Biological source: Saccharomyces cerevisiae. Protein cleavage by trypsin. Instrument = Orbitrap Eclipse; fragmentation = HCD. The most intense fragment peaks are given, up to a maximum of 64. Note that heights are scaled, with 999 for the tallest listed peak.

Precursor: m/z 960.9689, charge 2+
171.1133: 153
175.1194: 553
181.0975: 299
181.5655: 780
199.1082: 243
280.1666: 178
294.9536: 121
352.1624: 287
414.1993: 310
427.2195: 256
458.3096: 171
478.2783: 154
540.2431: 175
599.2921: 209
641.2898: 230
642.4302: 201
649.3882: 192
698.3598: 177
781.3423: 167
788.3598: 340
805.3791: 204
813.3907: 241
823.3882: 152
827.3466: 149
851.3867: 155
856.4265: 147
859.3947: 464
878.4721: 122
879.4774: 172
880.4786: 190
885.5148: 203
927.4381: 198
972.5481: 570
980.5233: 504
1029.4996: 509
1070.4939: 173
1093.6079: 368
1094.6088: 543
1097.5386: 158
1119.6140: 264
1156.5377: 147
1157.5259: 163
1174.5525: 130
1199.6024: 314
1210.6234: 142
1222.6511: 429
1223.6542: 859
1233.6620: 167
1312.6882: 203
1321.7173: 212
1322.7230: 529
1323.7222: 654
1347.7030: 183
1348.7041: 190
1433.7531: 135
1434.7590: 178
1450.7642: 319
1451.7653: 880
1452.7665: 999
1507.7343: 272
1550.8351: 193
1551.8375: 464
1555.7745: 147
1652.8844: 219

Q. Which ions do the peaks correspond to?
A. 175.1194: y1 +R, 458.3096: y4 +ALV, 642.4302: y6 +LA, 885.5148: y9 +GAD, 972.5481: y10 +S, 1119.6140: y11 +F, 1233.6620: y12 +N, 1347.7030: y13 +N, 1507.7343: y14 +C[+57.0215], 414.1993: b3 +NEK[+42.0106], 1348.7041: y13 isotope

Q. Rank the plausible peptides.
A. NEK[+42.0106]C[+57.0215]NNFSGADLAALVR
Estimated confidence: 0.95

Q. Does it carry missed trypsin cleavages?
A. There are none.

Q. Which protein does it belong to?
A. Ribosome biogenesis ATPase RIX7 (RIX7, Q07844), residues 733 to 749.

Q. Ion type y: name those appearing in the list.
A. y1, y4, y6, y9, y10, y11, y12, y13 and y14.

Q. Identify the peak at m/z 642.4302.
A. What appears at m/z 642.4302 is y6, namely the last 6 residues (LAALVR), charge 1+.